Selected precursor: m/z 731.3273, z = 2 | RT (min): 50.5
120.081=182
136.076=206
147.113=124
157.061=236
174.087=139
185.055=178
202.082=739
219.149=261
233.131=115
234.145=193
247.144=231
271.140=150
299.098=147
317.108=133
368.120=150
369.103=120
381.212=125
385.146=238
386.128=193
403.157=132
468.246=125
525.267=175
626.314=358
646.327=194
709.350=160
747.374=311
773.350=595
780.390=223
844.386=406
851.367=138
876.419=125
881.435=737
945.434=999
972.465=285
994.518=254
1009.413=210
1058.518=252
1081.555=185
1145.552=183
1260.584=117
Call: SNN[+0.9840]SITAM[+15.9949]TGSFSK
Confidence in the match: high, 99%
Theoretical neutral mass: 1460.6453 Da
Error: -3.6 ppm
Cleavages seen: 12 of 13
Source protein: Lipoyl-binding domain-containing protein (AXG93_2210s1080, A0A176VWN7)
Location: 169-182
Protein's organism: Marchantia polymorpha
Measured neutral mass: 1460.640 Da
Order not fixed by the main ion series: S1-N2
Labelled peaks: [(120.08, "F immonium"), (147.11, "y1"), (174.09, "a2"), (185.06, "b2-NH3"), (202.08, "b2"), (234.15, "y2"), (299.10, "b3-H2O"), (317.11, "b3"), (381.21, "y3"), (386.13, "b4-H2O"), (468.25, "y4"), (525.27, "y5"), (626.31, "y6"), (709.35, "y7-CH4SO"), (773.35, "y7"), (780.39, "y8-CH4SO"), (844.39, "y8"), (881.44, "y9-CH4SO"), (945.43, "y9"), (994.52, "y10-CH4SO"), (1058.52, "y10"), (1081.56, "y11-CH4SO"), (1145.55, "y11"), (1260.58, "y12")]

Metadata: Taxonomy: Marchantia polymorpha. Proteolytic enzyme: trypsin. MS/MS on Orbitrap Exploris 480, fragmentation by HCD.